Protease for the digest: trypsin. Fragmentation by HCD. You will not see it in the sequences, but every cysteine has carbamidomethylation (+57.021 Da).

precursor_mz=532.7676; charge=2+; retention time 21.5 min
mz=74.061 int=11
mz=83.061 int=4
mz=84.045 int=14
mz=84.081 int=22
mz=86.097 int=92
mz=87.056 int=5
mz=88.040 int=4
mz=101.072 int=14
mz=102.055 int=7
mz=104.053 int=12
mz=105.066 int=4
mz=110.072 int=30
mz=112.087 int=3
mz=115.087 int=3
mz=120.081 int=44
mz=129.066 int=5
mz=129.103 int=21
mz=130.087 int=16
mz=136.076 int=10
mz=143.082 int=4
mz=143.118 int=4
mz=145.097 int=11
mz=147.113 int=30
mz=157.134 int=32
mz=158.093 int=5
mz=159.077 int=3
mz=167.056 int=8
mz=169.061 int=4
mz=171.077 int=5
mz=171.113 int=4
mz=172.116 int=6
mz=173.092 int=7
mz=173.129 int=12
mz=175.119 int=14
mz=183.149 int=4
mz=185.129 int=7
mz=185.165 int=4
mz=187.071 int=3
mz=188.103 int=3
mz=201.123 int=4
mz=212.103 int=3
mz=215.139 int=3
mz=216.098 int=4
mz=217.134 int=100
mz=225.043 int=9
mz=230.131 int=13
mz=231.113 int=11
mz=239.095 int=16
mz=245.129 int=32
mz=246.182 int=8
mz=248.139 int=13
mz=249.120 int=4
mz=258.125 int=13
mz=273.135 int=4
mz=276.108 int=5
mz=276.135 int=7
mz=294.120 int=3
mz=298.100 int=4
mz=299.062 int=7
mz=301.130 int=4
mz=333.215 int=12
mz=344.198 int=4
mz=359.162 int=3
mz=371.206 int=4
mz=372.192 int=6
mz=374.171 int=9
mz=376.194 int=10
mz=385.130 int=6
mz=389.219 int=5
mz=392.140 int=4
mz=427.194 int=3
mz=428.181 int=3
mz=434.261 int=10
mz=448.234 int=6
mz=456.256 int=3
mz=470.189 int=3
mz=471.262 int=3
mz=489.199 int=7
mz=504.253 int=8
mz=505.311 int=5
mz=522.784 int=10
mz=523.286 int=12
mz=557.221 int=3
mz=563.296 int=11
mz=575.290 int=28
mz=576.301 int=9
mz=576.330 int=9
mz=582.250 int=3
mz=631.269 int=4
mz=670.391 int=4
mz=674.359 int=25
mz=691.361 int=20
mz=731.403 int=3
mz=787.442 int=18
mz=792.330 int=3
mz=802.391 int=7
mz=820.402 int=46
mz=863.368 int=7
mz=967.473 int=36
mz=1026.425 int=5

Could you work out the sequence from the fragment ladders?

The neutral mass calculated from the precursor m/z 532.7676 and charge 2+ is 1063.521 Da.

y series, C-terminal end first, starting from the mass of water plus a proton (19.018):
y1 147.113: +128.095 = K
y2 246.182: +99.069 = V
y3 333.215: +87.033 = S
y4 434.261: +101.046 = T
y6 576.330: +142.069 = a gap consistent with A + A
y7 691.361: +115.031 = D
y8 820.402: +129.041 = E
y9 967.473: +147.071 = F
Subtract the last y ion from the whole peptide (MH+): 97.05 = P

The b ions, taken from the N-terminus, build up from a proton (1.007):
b2 245.129: +244.122 = a gap that may be F + P, or L/I + M (this step gives no order)
b3 374.171: +129.042 = E
b4 489.199: +115.028 = D
b6 631.269: +142.070 = a gap consistent with A + A

From these steps alone: PFED<142.070>TSVK.

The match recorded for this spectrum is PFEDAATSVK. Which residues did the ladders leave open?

AA weighs 142.074, for the gap of 142.070.
The whole peptide comes to 1063.519 Da, against 1063.521 measured.

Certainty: confident
Fragment ions: 74.061: imm(T), 84.045: imm(E-H2O), 84.081: imm(K-NH3), 88.040: imm(D), 102.055: imm(E), 120.081: imm(F), 129.103: y1-H2O, 130.087: y1-NH3, 147.113: y1, 217.134: a2, 245.129: b2, 246.182: y2, 333.215: y3, 374.171: b3, 434.261: y4, 489.199: b4, 576.330: y6, 631.269: b6, 691.361: y7, 802.391: y8-H2O, 820.402: y8, 967.473: y9